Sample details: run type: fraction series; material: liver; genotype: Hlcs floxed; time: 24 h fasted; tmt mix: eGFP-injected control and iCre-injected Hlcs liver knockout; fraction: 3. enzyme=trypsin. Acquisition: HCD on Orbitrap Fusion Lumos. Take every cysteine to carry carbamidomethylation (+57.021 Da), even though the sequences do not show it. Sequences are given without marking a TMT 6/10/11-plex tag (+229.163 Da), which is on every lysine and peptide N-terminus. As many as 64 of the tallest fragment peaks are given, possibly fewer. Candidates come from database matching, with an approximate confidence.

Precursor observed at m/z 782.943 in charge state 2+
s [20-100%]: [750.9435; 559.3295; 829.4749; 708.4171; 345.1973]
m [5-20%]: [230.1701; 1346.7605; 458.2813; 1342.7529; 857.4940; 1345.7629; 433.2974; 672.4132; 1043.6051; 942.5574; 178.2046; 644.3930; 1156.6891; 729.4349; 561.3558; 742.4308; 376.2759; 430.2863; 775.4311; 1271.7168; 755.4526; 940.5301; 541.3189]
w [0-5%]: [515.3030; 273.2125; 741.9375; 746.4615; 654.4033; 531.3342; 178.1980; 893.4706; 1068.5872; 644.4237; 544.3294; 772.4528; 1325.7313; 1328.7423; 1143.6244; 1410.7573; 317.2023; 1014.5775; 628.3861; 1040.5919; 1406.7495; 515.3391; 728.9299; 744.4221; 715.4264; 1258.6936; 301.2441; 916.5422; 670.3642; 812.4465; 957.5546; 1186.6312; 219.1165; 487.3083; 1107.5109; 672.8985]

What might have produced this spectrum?
DLTIGQM(ox)QGK 99%

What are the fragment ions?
{"intact tag": 230.1701, "a1": 317.2023, "b1": 345.1973, "y1": 376.2759, "a2": 430.2863, "y2": 433.2974, "b2": 458.2813, "a3": 531.3342, "b3-H2O": 541.3189, "y3-NH3": 544.3294, "b3": 559.3295, "y3": 561.3558, "y4-CH4SO": 644.3930, "b4-H2O": 654.4033, "b4": 672.4132, "b5": 729.4349, "precursor-CH4SO^2": 750.9435, "y5-CH4SO": 772.4528, "y6-CH4SO": 829.4749, "b6": 857.4940, "y6": 893.4706, "b7-CH4SO": 940.5301, "y7-CH4SO": 942.5574, "y8-CH4SO": 1043.6051, "b8-CH4SO": 1068.5872, "y9-CH4SO": 1156.6891}

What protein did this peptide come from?
Protein phosphatase methylesterase 1 (Ppme1, Q8BVQ5), residues 329 to 338.

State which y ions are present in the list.
y1, y2, y3 and y6.

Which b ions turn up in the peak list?
b1, b2, b3, b4, b5 and b6.

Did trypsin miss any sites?
No missed sites.